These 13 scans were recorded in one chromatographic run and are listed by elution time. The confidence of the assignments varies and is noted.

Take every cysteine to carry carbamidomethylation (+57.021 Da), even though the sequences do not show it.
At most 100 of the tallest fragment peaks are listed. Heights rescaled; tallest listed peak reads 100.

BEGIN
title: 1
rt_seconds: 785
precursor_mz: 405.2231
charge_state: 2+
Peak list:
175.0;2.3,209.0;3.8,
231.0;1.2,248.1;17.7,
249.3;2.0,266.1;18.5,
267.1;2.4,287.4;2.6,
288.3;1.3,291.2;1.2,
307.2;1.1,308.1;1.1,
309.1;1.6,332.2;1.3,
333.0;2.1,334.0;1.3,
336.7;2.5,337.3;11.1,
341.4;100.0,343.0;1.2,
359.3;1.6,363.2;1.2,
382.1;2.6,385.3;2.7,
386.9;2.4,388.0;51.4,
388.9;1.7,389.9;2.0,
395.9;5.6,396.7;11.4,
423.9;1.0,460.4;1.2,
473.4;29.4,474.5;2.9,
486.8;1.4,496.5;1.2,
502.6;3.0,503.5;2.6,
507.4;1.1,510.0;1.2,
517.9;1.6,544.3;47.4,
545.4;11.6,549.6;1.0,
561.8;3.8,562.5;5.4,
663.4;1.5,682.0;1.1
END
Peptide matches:
* GAHAANIR [firm]
Formula: C33H56N14O10
Cleavages seen: 4 of 7
Protein's organism: Acetobacterium wieringae
Cleavage: one end was not made by the enzyme
Ions assigned: {"y(1)": 175.0, "b(3)-H2O": 248.1, "b(3)": 266.1, "b(4)": 337.3, "y(6)++": 341.4, "y(3)-NH3": 385.3, "y(4)": 473.4, "y(4) 13C": 474.5, "y(5)": 544.3, "y(5) 13C": 545.4}

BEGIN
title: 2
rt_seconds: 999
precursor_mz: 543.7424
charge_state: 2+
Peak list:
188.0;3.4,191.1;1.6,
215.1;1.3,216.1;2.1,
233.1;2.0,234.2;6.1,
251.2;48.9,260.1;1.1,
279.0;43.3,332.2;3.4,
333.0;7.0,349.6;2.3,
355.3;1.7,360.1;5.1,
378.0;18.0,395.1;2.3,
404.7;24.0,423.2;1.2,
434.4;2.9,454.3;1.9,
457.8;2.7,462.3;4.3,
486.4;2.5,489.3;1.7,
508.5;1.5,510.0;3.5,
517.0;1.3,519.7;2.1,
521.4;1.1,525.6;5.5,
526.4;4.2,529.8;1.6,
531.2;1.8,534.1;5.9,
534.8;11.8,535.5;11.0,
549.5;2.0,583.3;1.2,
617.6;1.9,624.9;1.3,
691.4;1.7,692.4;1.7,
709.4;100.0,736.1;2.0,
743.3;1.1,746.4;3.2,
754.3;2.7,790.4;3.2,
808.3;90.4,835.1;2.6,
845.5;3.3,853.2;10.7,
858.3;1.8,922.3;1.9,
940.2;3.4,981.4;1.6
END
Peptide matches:
* DYVCSEVSK [firm]
Formula: C45H71N11O18S
Cleavages seen: 7 of 8
Cleavage: one end was not made by the enzyme
Ions assigned: {"y(2)-H2O": 216.1, "y(2)": 234.2, "a(2)": 251.2, "b(2)": 279.0, "y(3)": 333.0, "b(3)-H2O": 360.1, "b(3)": 378.0, "y(7)++": 404.7, "y(4)": 462.3, "y(8)++": 486.4, "p-H2O++": 534.8, "p-NH3++": 535.5, "y(6)": 709.4, "b(6)-H2O": 736.1, "b(6)": 754.3, "y(7)-H2O": 790.4, "y(7)": 808.3, "b(7)-H2O": 835.1, "b(7)": 853.2, "b(8)": 940.2}

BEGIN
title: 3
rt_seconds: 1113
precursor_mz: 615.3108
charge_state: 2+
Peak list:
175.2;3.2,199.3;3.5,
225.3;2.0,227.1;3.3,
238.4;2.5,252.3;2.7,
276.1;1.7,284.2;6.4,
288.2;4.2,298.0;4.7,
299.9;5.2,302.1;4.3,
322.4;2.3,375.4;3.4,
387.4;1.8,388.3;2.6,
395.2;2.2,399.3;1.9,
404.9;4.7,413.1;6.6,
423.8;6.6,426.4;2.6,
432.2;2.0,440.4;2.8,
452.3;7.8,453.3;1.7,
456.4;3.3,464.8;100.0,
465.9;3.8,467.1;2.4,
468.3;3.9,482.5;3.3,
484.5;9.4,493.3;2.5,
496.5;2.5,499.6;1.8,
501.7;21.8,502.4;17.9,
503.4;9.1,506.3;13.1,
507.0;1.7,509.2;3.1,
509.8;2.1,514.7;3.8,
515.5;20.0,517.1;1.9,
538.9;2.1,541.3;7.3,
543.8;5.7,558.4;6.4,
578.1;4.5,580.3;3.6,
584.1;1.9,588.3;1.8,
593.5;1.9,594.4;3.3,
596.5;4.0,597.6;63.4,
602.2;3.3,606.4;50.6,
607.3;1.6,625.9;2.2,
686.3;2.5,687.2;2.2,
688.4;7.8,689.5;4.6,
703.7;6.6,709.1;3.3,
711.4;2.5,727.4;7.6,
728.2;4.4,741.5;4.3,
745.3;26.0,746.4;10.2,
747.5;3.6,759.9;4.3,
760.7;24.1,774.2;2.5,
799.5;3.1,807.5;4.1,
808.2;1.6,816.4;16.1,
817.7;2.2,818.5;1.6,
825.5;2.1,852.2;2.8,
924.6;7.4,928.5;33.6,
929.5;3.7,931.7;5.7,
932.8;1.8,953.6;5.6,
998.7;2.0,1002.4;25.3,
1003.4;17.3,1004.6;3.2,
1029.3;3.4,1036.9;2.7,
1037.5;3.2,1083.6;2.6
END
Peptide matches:
* LLADAGADPEEK at M+1 [firm]
Formula: C52H85N13O21
Cleavages seen: 4 of 11
Ions assigned: {"a(2)": 199.3, "b(2)": 227.1, "b(4)-H2O": 395.2, "b(5)": 484.5, "y(10)++": 501.7, "b(6)": 541.3, "b(7)-H2O": 594.4, "y(6)": 688.4, "y(6) 13C": 689.5, "y(7)": 745.3, "y(7) 13C": 746.4, "y(8)": 816.4, "y(10)": 1002.4, "y(10) 13C": 1003.4}

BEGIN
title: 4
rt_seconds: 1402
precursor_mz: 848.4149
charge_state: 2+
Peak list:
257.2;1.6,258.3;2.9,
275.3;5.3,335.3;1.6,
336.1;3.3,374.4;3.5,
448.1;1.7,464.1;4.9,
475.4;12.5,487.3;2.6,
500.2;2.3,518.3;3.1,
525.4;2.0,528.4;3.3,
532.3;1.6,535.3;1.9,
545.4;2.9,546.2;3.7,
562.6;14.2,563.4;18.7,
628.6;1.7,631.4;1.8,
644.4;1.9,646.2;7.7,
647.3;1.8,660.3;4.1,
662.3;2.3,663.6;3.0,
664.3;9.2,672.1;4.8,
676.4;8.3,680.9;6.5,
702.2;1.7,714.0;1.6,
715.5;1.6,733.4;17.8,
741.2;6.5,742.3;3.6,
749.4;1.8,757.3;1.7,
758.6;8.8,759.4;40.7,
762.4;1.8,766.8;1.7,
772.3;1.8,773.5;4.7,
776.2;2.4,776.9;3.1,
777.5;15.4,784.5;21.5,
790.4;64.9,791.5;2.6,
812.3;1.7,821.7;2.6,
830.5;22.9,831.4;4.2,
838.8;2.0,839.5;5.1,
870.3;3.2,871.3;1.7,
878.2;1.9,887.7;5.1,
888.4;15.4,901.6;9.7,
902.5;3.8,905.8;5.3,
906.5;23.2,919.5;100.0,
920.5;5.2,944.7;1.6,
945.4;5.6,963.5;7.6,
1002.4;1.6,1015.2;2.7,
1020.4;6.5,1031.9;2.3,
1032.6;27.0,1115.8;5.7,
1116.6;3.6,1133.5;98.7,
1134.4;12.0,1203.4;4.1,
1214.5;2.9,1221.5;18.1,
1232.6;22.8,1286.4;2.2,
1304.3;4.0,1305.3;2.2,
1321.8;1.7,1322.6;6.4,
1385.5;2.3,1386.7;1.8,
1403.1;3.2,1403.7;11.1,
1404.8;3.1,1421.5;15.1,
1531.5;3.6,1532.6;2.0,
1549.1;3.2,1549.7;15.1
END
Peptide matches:
* N[+0.9840]GYQVTIEGGNSTVQK [firm]
Formula: C71H114N20O28
Cleavages seen: 13 of 15
Protein's organism: Acetobacterium wieringae
Ions assigned: {"y(2)-NH3": 258.3, "y(2)": 275.3, "b(3)": 336.1, "y(3)": 374.4, "b(4)": 464.1, "y(4)": 475.4, "b(5)-NH3": 546.2, "y(5)": 562.6, "b(5)": 563.4, "b(6)-H2O": 646.2, "b(6)": 664.3, "y(6)": 676.4, "y(13)++": 680.9, "y(7)": 733.4, "b(7)-H2O": 759.4, "y(8)-NH3": 773.5, "b(7)": 777.5, "y(8)": 790.4, "y(8) 13C": 791.5, "p-H2O++": 839.5, "b(8)-H2O": 888.4, "y(9)-H2O": 901.6, "b(8)": 906.5, "y(9)": 919.5, "y(9) 13C": 920.5, "b(9)-H2O": 945.4, "b(9)": 963.5, "b(10)": 1020.4, "y(10)": 1032.6, "y(11)": 1133.5, "b(12)": 1221.5, "y(12)": 1232.6, "b(13)": 1322.6, "b(14)-H2O": 1403.7, "b(14)-H2O 13C": 1404.8, "b(14)": 1421.5, "b(15)": 1549.7}

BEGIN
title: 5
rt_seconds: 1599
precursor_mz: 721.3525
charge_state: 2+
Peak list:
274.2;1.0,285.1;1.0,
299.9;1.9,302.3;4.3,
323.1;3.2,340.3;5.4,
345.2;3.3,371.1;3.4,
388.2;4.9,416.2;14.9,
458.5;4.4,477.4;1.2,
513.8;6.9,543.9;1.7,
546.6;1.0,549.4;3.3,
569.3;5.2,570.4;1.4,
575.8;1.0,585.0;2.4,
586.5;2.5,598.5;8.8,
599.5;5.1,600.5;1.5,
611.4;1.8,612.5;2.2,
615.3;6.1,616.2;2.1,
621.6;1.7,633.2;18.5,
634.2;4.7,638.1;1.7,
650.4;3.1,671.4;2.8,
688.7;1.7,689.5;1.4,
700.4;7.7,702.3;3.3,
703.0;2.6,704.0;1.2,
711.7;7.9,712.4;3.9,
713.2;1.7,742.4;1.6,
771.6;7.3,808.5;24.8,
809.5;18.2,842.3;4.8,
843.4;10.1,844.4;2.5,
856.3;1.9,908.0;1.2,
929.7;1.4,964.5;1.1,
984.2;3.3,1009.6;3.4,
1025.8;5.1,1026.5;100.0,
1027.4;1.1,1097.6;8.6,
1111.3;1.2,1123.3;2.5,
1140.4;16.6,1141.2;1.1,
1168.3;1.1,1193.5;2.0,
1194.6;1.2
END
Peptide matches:
* AAMAAPSAANQRPW [firm]
Formula: C62H96N20O18S
Cleavages seen: 10 of 13
Cleavage: one end was not made by the enzyme
Ions assigned: {"y(2)": 302.3, "b(4)": 345.2, "a(5)": 388.2, "b(5)": 416.2, "y(3)": 458.5, "y(9)++": 513.8, "y(10)++": 549.4, "y(4)-NH3": 569.3, "y(4)-NH3 13C": 570.4, "y(11)++": 585.0, "y(4)": 586.5, "y(12)++": 650.4, "b(8)": 671.4, "y(5)": 700.4, "p-H2O++": 712.4, "y(6)": 771.6, "y(7)": 842.3, "y(9)-NH3": 1009.6, "y(9)": 1026.5, "y(9) 13C": 1027.4, "y(10)": 1097.6, "b(12)": 1140.4}

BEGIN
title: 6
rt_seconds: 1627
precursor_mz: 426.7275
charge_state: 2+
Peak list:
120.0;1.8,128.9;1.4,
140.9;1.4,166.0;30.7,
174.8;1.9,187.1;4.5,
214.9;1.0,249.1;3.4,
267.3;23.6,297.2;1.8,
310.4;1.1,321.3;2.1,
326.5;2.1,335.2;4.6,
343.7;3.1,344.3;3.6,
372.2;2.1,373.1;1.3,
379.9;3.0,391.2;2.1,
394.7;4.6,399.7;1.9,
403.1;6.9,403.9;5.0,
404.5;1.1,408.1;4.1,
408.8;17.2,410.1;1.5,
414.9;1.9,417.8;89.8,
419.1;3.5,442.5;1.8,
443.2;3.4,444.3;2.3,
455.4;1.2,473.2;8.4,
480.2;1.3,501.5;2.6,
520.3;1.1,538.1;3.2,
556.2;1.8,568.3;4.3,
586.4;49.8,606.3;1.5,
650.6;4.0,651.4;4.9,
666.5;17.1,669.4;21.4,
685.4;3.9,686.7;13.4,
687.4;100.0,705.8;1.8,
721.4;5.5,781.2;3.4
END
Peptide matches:
* ADKGTLTF [firm]
Formula: C38H61N9O13
Cleavages seen: 6 of 7
Protein's organism: Anaerotignum neopropionicum
Cleavage: one end was not made by the enzyme
Ions assigned: {"y(1)": 166.0, "b(2)": 187.1, "y(2)-H2O": 249.1, "y(2)": 267.3, "b(4)": 372.2, "y(7)++": 391.2, "p-H2O++": 417.8, "b(5)": 473.2, "b(6)-H2O": 568.3, "b(6)": 586.4, "y(6)": 666.5, "b(7)-H2O": 669.4, "b(7)": 687.4}

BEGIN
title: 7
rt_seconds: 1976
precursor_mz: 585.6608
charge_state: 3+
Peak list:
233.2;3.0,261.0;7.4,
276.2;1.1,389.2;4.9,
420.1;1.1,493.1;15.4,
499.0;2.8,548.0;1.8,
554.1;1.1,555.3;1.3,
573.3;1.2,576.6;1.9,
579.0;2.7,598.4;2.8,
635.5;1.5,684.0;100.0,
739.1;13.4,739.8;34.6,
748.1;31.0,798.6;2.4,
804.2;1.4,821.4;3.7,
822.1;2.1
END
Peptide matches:
* IFQPLPDQIDAEKIK [good]
Formula: C81H131N19O24
Cleavages seen: 4 of 14
Protein's organism: Acetobacterium wieringae
Cleavage: one end was not made by the enzyme
Ions assigned: {"a(2)": 233.2, "b(2)": 261.0, "b(3)": 389.2, "y(13)-H2O+++": 493.1, "y(13)+++": 499.0, "y(10)++": 579.0, "y(12)++": 684.0, "y(13)-H2O++": 739.1, "y(13)++": 748.1, "y(7)-H2O": 798.6, "y(14)++": 821.4}

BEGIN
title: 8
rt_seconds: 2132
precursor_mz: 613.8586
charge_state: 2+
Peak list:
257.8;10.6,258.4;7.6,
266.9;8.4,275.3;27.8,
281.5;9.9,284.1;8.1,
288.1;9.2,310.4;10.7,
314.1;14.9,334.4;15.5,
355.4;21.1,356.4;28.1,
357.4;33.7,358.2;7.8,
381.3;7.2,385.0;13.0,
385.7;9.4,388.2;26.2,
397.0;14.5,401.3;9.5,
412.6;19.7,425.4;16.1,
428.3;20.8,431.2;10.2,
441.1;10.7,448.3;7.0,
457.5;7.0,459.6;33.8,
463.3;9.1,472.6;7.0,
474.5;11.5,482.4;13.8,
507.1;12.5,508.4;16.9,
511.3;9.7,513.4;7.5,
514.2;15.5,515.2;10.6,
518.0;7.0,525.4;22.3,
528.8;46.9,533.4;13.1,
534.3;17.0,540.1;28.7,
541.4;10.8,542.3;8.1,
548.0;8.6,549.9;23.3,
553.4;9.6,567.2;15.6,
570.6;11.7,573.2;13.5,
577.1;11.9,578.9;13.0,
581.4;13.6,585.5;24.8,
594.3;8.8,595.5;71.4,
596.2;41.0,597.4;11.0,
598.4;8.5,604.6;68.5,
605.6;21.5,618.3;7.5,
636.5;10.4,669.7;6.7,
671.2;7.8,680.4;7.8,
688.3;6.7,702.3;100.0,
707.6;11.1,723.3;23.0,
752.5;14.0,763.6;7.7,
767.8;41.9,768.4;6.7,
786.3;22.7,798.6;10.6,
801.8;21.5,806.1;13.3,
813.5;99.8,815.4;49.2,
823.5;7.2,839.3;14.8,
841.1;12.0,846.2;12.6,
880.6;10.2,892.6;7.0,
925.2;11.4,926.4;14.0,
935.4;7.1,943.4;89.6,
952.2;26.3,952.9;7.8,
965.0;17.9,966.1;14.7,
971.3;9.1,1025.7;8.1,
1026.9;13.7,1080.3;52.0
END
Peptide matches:
* GLIQLDQALQK [firm]
Formula: C54H95N15O17
Cleavages seen: 9 of 10
Cleavage: one end was not made by the enzyme
Ions assigned: {"y(2)": 275.3, "b(3)": 284.1, "y(3)": 388.2, "y(8)++": 472.6, "b(5)": 525.4, "y(9)++": 528.8, "y(10)++": 585.5, "p-H2O++": 604.6, "y(6)": 702.3, "b(7)": 768.4, "y(7)": 815.4, "b(8)": 839.3, "b(9)-NH3": 935.4, "y(8)": 943.4, "b(10)": 1080.3}

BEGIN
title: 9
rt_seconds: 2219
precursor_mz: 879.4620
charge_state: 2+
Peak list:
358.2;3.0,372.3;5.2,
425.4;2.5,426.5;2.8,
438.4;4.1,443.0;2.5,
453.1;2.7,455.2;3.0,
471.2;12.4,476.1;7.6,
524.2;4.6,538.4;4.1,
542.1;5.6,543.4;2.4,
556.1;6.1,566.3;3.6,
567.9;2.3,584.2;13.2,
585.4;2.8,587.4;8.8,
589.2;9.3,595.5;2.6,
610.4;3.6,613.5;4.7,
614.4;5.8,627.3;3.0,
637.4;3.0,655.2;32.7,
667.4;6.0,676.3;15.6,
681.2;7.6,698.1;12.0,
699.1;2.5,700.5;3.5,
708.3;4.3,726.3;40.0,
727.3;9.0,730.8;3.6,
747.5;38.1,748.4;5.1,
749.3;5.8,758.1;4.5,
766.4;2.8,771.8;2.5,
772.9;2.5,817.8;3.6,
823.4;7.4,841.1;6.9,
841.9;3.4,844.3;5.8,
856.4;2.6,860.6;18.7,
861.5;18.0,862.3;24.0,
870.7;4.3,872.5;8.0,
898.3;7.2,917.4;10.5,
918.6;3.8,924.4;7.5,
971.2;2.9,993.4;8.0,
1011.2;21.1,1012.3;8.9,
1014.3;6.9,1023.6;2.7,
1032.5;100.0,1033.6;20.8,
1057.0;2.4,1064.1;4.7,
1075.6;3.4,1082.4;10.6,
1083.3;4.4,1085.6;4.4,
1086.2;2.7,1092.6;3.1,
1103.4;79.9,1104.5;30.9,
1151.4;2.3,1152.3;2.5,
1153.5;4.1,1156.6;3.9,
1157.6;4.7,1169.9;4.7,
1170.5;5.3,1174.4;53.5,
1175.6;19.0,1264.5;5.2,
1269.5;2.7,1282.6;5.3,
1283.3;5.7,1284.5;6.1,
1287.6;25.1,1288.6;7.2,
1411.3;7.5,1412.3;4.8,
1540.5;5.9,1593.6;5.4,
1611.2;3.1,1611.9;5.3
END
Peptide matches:
* IEEVLAAN[+0.9840]GIASLEEAK [firm]
Formula: C76H128N18O29
Cleavages seen: 10 of 16
Ions assigned: {"b(4)-H2O": 453.1, "b(4)": 471.2, "y(4)": 476.1, "b(5)-H2O": 566.3, "b(5)": 584.2, "b(5) 13C": 585.4, "y(5)": 589.2, "a(6)": 627.3, "b(6)": 655.2, "y(6)": 676.3, "b(7)-H2O": 708.3, "b(7)": 726.3, "b(7) 13C": 727.3, "y(7)": 747.5, "y(7) 13C": 748.4, "b(9)": 898.3, "y(9)": 917.4, "b(10)-H2O": 993.4, "y(10)-H2O": 1014.3, "y(10)": 1032.5, "y(10) 13C": 1033.6, "b(11)": 1082.4, "b(11) 13C": 1083.3, "y(11)": 1103.4, "y(11) 13C": 1104.5, "b(12)-H2O": 1151.4, "y(12)-H2O": 1156.6, "y(12)": 1174.4, "y(12) 13C": 1175.6, "b(13)-H2O": 1264.5, "y(13)-H2O": 1269.5, "b(13)": 1282.6, "y(13)": 1287.6, "y(13) 13C": 1288.6, "b(16)-H2O": 1593.6}

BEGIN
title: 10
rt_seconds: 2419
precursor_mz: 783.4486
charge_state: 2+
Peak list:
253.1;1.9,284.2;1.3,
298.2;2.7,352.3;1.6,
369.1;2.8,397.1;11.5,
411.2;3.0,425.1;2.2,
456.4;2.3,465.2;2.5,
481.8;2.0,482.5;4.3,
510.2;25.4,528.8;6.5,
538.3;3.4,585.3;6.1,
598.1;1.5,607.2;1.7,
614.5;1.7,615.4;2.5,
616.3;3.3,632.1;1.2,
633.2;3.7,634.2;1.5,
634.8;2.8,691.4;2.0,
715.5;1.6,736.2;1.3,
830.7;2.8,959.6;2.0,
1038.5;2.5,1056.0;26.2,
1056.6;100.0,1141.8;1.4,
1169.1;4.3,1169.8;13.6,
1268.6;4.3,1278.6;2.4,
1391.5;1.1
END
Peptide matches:
* ALIVLPEN[+0.9840]NEAIIR [fair]
* ALIVLPENN[+0.9840]EAIIR [speculative]
Positional isomers that this scan does not fully resolve.
Protein's organism: Acetobacterium wieringae
Ions assigned for the first candidate: {"b(3)": 298.2, "b(4)": 397.1, "a(5)": 482.5, "b(5)": 510.2, "y(9)++": 528.8, "y(10)++": 585.3, "y(11)++": 634.8, "y(7)": 830.7, "y(8)": 959.6, "y(9)-H2O": 1038.5, "y(9)": 1056.6, "y(10)": 1169.8, "y(11)": 1268.6, "b(12)": 1278.6}

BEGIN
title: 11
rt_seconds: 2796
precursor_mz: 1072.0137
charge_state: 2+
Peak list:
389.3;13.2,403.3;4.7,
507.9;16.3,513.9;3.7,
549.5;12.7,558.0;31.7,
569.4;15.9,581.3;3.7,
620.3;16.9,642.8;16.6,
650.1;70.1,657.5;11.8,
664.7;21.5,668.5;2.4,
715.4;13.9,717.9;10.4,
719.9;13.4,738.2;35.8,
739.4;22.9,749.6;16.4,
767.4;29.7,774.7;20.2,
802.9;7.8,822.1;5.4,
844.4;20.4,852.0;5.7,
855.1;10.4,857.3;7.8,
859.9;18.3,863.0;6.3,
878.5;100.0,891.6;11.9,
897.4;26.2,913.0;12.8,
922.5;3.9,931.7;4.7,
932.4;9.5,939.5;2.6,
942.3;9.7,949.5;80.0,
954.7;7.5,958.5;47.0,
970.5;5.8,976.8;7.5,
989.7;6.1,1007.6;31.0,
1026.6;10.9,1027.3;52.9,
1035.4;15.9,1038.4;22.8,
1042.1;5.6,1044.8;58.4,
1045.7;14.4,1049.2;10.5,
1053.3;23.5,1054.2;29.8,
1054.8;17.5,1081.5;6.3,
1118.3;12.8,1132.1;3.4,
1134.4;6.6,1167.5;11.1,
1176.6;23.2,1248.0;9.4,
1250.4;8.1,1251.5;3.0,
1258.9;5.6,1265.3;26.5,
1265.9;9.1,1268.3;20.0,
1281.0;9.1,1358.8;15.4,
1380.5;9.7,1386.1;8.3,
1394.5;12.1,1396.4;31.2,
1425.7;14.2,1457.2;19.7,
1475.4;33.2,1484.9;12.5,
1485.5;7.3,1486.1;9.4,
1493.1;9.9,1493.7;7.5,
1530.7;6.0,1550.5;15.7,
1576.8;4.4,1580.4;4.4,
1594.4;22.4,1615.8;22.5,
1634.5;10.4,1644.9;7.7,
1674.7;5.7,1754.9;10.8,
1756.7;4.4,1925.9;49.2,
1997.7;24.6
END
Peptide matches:
* AFLTEEALTSMAEVTCGNAK [good]
Formula: C90H147N23O33S2
Cleavages seen: 8 of 19
Protein's organism: Anaerotignum neopropionicum
Cleavage: one end was not made by the enzyme
Ions assigned: {"y(4)": 389.3, "y(6)": 650.1, "y(14)-H2O++": 717.9, "b(8)-H2O": 857.3, "y(8)": 878.5, "y(9)-NH3": 932.4, "y(9)": 949.5, "b(9)-H2O": 958.5, "y(11)": 1167.5, "b(11)-H2O": 1176.6, "y(12)-H2O": 1250.4, "y(12)": 1268.3, "b(13)": 1394.5, "b(14)": 1493.7, "b(15)-H2O": 1576.8, "b(16)": 1754.9, "b(18)": 1925.9}

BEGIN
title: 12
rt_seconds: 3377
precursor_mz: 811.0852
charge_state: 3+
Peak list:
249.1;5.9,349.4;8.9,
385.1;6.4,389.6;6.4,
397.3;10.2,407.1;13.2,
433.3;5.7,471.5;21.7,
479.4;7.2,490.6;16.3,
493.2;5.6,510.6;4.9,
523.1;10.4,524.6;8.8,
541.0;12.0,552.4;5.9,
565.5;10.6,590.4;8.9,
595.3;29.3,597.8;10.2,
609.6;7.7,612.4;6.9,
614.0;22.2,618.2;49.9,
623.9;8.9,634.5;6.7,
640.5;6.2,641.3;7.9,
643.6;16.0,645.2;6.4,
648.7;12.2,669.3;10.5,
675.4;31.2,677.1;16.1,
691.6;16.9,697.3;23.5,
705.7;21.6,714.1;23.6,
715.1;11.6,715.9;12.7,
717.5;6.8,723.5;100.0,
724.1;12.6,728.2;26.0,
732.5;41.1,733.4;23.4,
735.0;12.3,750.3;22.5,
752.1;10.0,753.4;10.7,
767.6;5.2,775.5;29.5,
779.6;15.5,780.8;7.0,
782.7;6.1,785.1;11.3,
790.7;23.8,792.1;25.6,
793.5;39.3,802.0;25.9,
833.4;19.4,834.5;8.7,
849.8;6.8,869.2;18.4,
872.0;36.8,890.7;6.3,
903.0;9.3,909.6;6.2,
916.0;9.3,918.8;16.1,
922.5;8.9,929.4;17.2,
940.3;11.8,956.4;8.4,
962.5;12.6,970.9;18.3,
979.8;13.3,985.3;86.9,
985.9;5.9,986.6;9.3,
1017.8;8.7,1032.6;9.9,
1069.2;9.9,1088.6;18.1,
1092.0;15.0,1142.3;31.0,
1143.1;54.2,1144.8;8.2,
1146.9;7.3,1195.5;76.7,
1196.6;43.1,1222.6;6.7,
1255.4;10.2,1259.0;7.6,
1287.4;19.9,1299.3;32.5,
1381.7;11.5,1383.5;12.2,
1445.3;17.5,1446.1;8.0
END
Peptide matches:
* APGGITDLFIPIWSETGGQDDLK at M+1 [firm]
Formula: C110H168N26O36
Cleavages seen: 11 of 22
Ions assigned: {"y(5)": 618.2, "b(13)++": 691.6, "y(7)-H2O or y(13)-H2O++": 714.1, "y(13)++": 723.5, "y(7)": 732.5, "y(7) 13C": 733.4, "b(14)++": 735.0, "y(8)": 833.4, "y(8) 13C": 834.5, "b(16)++": 849.8, "b(9)": 872.0, "y(9)": 962.5, "b(19)++": 970.9, "b(10)": 985.3, "y(18)++": 1017.8, "b(22)++": 1142.3, "b(12)": 1195.5, "b(12) 13C": 1196.6, "b(13)": 1381.7}

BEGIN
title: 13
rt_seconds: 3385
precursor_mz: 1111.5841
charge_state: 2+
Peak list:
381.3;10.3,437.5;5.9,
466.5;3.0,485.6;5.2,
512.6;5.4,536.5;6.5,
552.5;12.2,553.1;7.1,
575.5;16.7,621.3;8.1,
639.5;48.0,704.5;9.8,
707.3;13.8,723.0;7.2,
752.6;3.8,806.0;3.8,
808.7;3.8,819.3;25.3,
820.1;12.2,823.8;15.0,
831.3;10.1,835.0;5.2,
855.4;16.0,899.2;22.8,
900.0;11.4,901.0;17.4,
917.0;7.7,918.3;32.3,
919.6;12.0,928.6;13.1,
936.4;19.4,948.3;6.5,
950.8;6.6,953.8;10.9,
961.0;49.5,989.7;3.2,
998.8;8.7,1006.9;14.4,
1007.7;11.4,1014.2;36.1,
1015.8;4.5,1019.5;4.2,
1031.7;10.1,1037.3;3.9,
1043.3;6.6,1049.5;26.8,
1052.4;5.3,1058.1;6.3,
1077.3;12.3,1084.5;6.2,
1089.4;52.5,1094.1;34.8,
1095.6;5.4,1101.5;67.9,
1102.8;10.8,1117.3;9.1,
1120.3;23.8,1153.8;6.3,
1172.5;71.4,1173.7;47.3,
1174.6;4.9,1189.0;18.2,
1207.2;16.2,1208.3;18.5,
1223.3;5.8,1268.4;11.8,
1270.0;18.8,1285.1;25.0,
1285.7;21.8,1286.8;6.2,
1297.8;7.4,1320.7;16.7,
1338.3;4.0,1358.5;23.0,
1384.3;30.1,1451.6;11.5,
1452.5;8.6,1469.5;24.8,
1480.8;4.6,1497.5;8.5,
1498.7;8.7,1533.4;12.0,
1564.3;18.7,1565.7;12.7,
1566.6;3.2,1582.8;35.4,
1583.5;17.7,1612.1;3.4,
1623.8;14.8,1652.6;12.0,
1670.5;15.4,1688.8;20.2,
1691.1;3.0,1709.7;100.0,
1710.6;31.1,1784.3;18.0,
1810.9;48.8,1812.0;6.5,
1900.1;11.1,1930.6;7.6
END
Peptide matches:
* IIALTPDLVLASDFISDDM[+15.9949]R at M+1 [firm]
Formula: C98H161N23O33S
Cleavages seen: 11 of 19
Protein's organism: Acetobacterium wieringae
Ions assigned: {"b(8)-H2O": 819.3, "b(8)-H2O 13C": 820.1, "y(15)++": 855.4, "y(7)": 899.2, "b(9)-H2O": 918.3, "b(9)": 936.4, "y(8)": 1014.2, "b(10)": 1049.5, "y(9)": 1101.5, "y(10)": 1172.5, "y(11)-NH3": 1268.4, "y(12)": 1384.3, "b(14)-H2O": 1451.6, "b(14)-H2O 13C": 1452.5, "b(14)": 1469.5, "y(13)": 1497.5, "b(15)": 1582.8, "y(15)": 1709.7, "y(15) 13C": 1710.6, "y(16)": 1810.9, "y(16) 13C": 1812.0}

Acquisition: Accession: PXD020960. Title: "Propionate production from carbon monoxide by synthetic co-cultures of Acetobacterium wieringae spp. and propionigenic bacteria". The study covers Acetobacterium wieringae and Anaerotignum neopropionicum DSM 3847. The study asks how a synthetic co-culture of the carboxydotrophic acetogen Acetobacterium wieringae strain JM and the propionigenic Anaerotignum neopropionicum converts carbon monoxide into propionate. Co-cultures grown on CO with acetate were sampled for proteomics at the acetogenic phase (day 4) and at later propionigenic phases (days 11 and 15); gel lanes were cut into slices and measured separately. Sample details: strain: Acetobacterium wieringae strain JM + Anaerotignum neopropionicum DSM 3847; material: cell pellet; treatment: carbon monoxide with 20 mM acetate; medium: basal medium with 1 mM formate, 0.1 g/L yeast extract, 20 mM acetate, CO/N2/CO2 (50:30:20) headspace; time: day 15; extract: SDS lysate, in-gel trypsin digest; fraction: gel slice 3. The sample was digested using trypsin. The peptide ions were fragmented by CID; the mass spectrometer was LTQ Orbitrap. Fragment masses are of low resolution, good to about 0.5 m/z.